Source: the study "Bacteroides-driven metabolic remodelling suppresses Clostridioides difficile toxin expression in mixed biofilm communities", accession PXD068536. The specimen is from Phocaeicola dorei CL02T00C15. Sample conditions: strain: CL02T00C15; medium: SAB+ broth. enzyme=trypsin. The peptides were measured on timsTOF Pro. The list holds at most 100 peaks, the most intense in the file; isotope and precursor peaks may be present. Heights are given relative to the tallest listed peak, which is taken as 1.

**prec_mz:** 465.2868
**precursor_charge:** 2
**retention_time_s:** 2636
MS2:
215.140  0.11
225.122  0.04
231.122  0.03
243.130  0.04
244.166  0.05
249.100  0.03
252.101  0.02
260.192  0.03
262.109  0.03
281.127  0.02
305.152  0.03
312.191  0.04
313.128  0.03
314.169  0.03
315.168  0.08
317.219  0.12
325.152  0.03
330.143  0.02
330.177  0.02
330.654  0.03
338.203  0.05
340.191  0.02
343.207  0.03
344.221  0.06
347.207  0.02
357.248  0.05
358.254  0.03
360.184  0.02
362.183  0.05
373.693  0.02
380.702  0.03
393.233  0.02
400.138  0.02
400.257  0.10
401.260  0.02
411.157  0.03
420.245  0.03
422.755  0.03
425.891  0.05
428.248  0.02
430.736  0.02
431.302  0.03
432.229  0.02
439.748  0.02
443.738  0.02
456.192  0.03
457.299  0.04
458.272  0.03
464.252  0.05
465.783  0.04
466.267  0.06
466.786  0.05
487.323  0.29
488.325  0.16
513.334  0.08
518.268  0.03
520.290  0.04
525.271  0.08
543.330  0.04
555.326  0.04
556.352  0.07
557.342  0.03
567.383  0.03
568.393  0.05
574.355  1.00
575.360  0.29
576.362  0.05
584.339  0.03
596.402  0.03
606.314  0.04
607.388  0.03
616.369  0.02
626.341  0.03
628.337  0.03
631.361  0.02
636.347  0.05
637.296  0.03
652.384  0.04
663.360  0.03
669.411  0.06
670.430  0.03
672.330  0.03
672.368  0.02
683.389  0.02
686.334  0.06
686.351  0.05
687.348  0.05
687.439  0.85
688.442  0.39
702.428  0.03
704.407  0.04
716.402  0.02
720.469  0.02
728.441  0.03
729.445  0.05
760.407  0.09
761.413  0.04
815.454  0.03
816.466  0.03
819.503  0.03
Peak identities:
260.192	y2+
317.219	y3+
487.323	y5+
244.166	y5++
574.355	y6+
687.439	y7+
344.221	y7++
243.130	b2+
556.352	y6-H2O+
225.122	b2-H2O+
338.203	b3-H2O+
215.140	a2+
315.168	SGLG internal
488.325	y5+ isotope
575.360	y6+ isotope
576.362	y6+ 2nd isotope
688.442	y7+ isotope
Best match: ELLSGLGIK (confidence 0.95)
Modifications: none; Molecular formula: C42H76N10O13; Error: -0.3 ppm; Intensity explained: 55%; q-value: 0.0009; Organism: Phocaeicola dorei; Measured neutral mass: 928.559 Da; Order taken from the database: E1-L2, G5-L6, I8-K9